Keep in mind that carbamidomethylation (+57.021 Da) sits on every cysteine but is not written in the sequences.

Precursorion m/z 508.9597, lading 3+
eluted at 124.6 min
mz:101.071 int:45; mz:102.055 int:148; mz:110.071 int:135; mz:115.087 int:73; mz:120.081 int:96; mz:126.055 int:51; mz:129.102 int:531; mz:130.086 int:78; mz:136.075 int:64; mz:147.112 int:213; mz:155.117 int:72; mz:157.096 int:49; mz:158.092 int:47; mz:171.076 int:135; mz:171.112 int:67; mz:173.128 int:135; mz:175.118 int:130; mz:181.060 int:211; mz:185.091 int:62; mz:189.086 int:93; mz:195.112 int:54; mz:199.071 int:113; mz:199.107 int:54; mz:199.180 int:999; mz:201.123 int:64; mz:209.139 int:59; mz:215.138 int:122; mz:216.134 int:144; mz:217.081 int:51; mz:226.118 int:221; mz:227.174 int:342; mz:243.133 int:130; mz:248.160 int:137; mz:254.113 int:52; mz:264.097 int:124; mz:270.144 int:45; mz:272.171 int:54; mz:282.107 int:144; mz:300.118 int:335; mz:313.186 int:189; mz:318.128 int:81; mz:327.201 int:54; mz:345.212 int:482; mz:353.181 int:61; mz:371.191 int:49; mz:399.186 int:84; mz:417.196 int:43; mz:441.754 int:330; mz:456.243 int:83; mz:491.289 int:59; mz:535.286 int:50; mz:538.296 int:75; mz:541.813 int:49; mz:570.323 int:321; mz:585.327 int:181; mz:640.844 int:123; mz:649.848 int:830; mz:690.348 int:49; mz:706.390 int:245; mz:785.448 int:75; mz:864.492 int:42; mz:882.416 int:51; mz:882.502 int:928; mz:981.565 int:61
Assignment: IIESTVPSKPQPTK (very high, 99%)
Formula: C68H117N17O22; Monoisotopic mass: 1523.8559 Da; Error: +0.9 ppm; Backbone bonds with an ion: 11 of 13; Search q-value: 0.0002; Protein match: BMA-KETN-1, isoform a (Bma-ketn-1, A0A1I9G7Z3); Position in protein: 3689-3702; Taxon: Brugia malayi; Measured neutral mass: 1523.857 Da
Peak identities: 199.180 a2; 882.502 y8; 649.848 y12(2+); 129.102 y1-H2O; 345.212 y3; 227.174 b2; 300.118 int(EST-H2O); 441.754 y8(2+); 570.323 y5; 706.390 y13(2+); 226.118 int(PQ); 147.112 y1; 313.186 int(PSK); 585.327 y11(2+); 102.055 Imm-E; 216.134 int(SK); 248.160 y2; 173.128 int(TV-CO); 171.076 int(ST-H2O); 243.133 int(IE); 640.844 y12-H2O(2+); 215.138 int(IE-CO); 199.071 int(ES-H2O); 189.086 int(ST); 456.243 y4-NH3; 318.128 int(EST); 130.086 y1-NH3; 785.448 y7; 538.296 int(PSKPQ); 171.112 int(PT-CO); 201.123 int(TV); 185.091 int(PS); 981.565 y9; 491.289 y9(2+); 327.201 y3-H2O; 199.107 int(PT); 217.081 int(ES); 541.813 y10(2+); 157.096 int(PS-CO); 101.071 Imm-Q; 417.196 int(ESTV); 864.492 y8-H2O

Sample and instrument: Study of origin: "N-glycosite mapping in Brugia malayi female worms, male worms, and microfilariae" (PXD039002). In terms of species, the sample is from Brugia malayi. Recorded for this sample: material: whole worms; time: adult male; treatment: PNGase F deglycosylation in 18O water; extract: total tryptic peptides (no enrichment). Enzymatic digestion was performed using trypsin. The measurements were made on Q Exactive.